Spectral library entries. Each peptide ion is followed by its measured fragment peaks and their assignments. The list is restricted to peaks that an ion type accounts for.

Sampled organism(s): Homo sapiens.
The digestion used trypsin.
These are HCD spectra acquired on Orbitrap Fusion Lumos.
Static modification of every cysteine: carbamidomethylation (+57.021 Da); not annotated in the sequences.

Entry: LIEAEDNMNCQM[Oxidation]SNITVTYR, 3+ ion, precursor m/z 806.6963
175.119 = 211 y1
199.180 = 788 a2
227.175 = 387 b2
338.182 = 173 y2
356.217 = 167 b3
427.255 = 107 b4
439.229 = 671 y3
538.298 = 379 y4
556.300 = 111 b5
639.346 = 999 y5
752.429 = 356 y6
866.471 = 195 y7
916.404 = 100 b8
953.505 = 489 y8
954.506 = 513 y8 13C
1036.542 = 147 y9-CH4SO
1100.537 = 194 y9
1101.542 = 222 y9 13C
Confidence in the match: confident

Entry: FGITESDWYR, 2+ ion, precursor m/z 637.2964
120.080 = 170 imm F
136.075 = 65 imm Y
175.119 = 72 y1
177.102 = 22 a2
187.144 = 22 internal IT-CO
197.128 = 34 internal IT-H2O
205.097 = 118 b2
215.139 = 57 internal IT
231.098 = 27 internal TE
254.150 = 23 internal GIT-H2O
272.160 = 25 internal GIT
318.181 = 32 b3
338.182 = 25 y2
401.218 = 30 b4-H2O
419.229 = 26 b4
524.262 = 145 y3
554.756 = 36 y9-H2O²⁺
628.295 = 30 parent-H2O²⁺
639.290 = 41 y4
726.321 = 303 y5
837.354 = 34 y6-H2O
855.363 = 364 y6
938.400 = 43 y7-H2O
956.411 = 999 y7
1069.495 = 112 y8
1108.506 = 21 y9-H2O
1126.517 = 271 y9
Confidence in the match: confident

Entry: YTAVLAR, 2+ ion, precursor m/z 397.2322
86.096 = 594 imm L/I
112.087 = 46 imm R-NH3
136.076 = 930 imm Y
173.092 = 60 internal TA
175.119 = 321 y1
229.129 = 76 y2-NH3
237.123 = 223 a2
246.156 = 84 y2
247.108 = 172 b2-H2O
265.118 = 123 b2
318.144 = 76 b3-H2O
342.214 = 68 y3-NH3
359.240 = 232 y3
458.308 = 202 y4
529.346 = 999 y5
630.394 = 480 y6
Confidence in the match: confident

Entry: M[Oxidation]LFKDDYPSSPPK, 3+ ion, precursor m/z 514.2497
136.075 = 537 imm Y
147.113 = 89 y1
233.131 = 195 a2
244.165 = 106 y2
306.671 = 520 y6²⁺
341.218 = 581 y3
428.251 = 171 y4
492.916 = 89 parent-CH4SO³⁺
506.224 = 91 internal FKDD
612.335 = 999 y6
702.342 = 88 b6-CH4SO
766.344 = 342 b6
929.405 = 160 b7
Confidence in the match: confident

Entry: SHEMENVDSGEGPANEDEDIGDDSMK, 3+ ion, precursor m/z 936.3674
225.098 = 232 b2
226.118 = 133 internal GPA
244.092 = 167 internal EN
354.140 = 226 b3
365.185 = 146 y3
480.211 = 311 y4
485.182 = 138 b4
614.223 = 240 b5
652.260 = 999 y6
728.265 = 522 b6
765.345 = 369 y7
768.311 = 391 y14²⁺
796.821 = 200 y15²⁺
797.325 = 237 y15²⁺ 13C
827.334 = 612 b7
880.370 = 270 y8
942.362 = 436 b8
1009.414 = 387 y9
1029.393 = 290 b9
1068.405 = 143 b10-H2O
1106.436 = 137 y10-H2O
1124.440 = 803 y10
1215.454 = 585 b11
1253.480 = 375 y11
1254.481 = 530 y11 13C
1272.478 = 596 b12
1360.519 = 195 y25²⁺
1367.524 = 510 y12
1440.565 = 151 b14
1535.605 = 256 y14
1536.619 = 312 y14 13C
1592.634 = 164 y15
Confidence in the match: confident

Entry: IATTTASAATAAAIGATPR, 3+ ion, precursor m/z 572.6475
157.133 = 92 a2
173.092 = 25 internal AT
175.118 = 26 y1
185.128 = 123 b2
242.149 = 20 internal AIG
255.145 = 48 y2-NH3
272.171 = 79 y2
286.176 = 33 b3
307.684 = 42 y6²⁺
373.219 = 61 y3
426.245 = 19 y4-H2O
444.256 = 153 y4
470.261 = 21 b5-H2O
483.267 = 35 y5-H2O
501.278 = 999 y5
541.298 = 20 b6-H2O
614.362 = 434 y6
628.327 = 29 b7-H2O
685.400 = 348 y7
699.367 = 45 b8-H2O
717.376 = 29 b8
756.437 = 260 y8
770.404 = 41 b9-H2O
788.414 = 39 b9
827.474 = 99 y9
871.452 = 91 b10-H2O
889.463 = 23 b10
928.523 = 75 y10
942.490 = 95 b11-H2O
960.503 = 30 b11
999.559 = 43 y11
1013.526 = 43 b12-H2O
1031.537 = 40 b12
1084.566 = 58 b13-H2O
1102.573 = 32 b13
1157.633 = 26 y13
Confidence in the match: confident